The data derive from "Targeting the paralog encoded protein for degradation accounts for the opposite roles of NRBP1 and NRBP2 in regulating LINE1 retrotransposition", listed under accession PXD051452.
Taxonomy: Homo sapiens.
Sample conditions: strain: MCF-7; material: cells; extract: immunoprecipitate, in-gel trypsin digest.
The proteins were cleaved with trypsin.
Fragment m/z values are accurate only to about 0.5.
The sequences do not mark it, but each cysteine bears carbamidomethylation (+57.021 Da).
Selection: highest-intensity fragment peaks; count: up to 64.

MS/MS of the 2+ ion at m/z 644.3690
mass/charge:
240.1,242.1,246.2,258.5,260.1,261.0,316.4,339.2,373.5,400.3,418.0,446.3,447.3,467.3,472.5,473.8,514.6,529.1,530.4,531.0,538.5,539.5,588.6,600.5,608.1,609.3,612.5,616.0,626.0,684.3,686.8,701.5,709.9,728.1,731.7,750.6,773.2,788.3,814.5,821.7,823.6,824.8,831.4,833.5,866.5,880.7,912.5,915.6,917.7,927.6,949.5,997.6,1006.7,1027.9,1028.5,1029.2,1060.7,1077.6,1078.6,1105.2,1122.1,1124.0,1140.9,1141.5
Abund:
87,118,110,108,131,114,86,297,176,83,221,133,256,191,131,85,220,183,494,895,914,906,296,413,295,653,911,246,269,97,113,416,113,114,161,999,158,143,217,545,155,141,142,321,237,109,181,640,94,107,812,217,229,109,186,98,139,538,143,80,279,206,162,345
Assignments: y2 +IK (260.1); y3 +L (373.5); y4 +V (472.5); y6 +YD (750.6); y7 +A (821.7); y8 +Q (949.5); y9 +Q (1077.6); b3 +[+26.0157]-ALQ (339.2); b4 +Q (467.3); b5 +A (538.5); b6 +Y (701.5); b8 +DV (915.6); b9 +L (1028.5); b10 +I (1141.5); y9-NH3 (1060.7); y9 isotope (1078.6)
Likeliest peptide: [+26.0157]-ALQQAYDVLIK
P(correct): 0.85
Calculated mass: 1286.7234 Da
Precursor error: +0.0 ppm
Explained intensity: 37%
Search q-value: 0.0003
Organism: Homo sapiens
Stretches of unproven order: A1-L2